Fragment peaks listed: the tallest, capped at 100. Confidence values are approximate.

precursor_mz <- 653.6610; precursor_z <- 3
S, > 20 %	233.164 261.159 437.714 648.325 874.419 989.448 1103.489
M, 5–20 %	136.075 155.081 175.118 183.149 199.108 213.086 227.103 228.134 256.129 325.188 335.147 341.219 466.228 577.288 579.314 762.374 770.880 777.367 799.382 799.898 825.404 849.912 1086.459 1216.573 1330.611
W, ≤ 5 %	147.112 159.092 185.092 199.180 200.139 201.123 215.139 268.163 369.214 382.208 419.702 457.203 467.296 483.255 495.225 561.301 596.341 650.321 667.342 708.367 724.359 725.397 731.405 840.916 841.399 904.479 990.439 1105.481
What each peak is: GP internal (155.08) | y1 (175.12) | DP-CO internal (185.09) | PE-CO internal (199.11) | LN-CO internal (200.14) | DP internal (213.09) | LT internal (215.14) | PE internal (227.10) | LN internal (228.13) | a2 (233.16) | TGP internal (256.13) | b2 (261.16) | GPL internal (268.16) | PLN internal (325.19) | y2 (335.15) | LNL internal (341.22) | LTGP internal (369.21) | GPLN internal (382.21) | y6++ (437.71) | NLND internal (457.20) | y7++ (495.23) | y3 (577.29) | y4 (648.33) | PLNLND internal (667.34) | b7-H2O (725.40) | y12-NH3++ (762.37) | y12++ (770.88) | y5 (777.37) | y13++ (799.38) | y14-H2O++ (840.92) | y14-NH3++ (841.40) | y14++ (849.91) | y6 (874.42) | y7 (989.45) | y8-NH3 (1086.46) | y8 (1103.49) | y9 (1216.57) | y10 (1330.61)
ID: FLTGPLNLNDPEAK[+114.0429]C[+57.0215]R
Confidence: very strong
Competing matches: n/a
Modified residues: a diglycine remnant of ubiquitin on K14 and carbamidomethylation on C15; Formula: C84H135N25O27S; Intensity explained: 87%; Cleavages seen: 13 of 15; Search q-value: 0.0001; Source protein: Vacuolar fusion protein CCZ1 homolog (Ccz1, Q8C1Y8); Order not shown by the fragments: F1-L2, P5-L6

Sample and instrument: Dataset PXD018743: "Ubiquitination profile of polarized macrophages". The analysed material came from Mus musculus. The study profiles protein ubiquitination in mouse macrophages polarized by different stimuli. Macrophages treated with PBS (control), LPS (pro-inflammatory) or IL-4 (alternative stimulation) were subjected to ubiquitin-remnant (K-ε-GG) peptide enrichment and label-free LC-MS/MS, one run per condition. Sample conditions: material: macrophages; treatment: interleukin-4; extract: K-ε-GG ubiquitin remnant peptide enrichment. Digestion of the proteins employed trypsin. Fragmentation by HCD; spectra measured on Q Exactive.